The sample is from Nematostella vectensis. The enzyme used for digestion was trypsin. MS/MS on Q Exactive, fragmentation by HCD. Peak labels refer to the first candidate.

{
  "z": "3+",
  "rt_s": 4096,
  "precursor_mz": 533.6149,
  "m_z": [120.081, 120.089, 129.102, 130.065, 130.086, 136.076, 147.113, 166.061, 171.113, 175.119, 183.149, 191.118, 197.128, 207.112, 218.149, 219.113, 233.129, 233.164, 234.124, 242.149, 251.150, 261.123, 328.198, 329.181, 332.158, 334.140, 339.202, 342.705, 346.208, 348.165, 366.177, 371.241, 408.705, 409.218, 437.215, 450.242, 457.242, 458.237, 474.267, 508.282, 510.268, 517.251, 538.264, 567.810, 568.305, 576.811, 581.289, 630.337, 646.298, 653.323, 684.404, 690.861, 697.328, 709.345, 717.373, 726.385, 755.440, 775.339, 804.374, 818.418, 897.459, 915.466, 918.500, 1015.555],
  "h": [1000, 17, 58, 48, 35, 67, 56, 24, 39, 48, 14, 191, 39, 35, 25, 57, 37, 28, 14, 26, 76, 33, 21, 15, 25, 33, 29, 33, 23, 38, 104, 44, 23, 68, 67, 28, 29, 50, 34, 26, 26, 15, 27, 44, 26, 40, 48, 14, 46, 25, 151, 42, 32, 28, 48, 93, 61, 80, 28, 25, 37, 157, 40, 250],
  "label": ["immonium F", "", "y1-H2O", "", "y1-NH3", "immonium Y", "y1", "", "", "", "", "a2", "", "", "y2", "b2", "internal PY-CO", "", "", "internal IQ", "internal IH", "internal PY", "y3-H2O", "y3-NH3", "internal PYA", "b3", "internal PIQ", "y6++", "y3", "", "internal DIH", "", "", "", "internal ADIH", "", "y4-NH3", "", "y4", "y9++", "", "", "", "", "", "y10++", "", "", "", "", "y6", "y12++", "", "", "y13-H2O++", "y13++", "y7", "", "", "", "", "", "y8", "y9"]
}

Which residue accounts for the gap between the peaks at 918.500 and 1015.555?
The step is 97.055; proline (P) has residue mass 97.053 and matches it.

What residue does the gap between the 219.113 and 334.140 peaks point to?
It works out to 115.027, which fits aspartate (D) (residue mass 115.027).

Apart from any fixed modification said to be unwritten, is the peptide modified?
No, there is none to report.

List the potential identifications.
{"FADIHPYAPIQQAK": 0.99}

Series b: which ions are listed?
b2 and b3.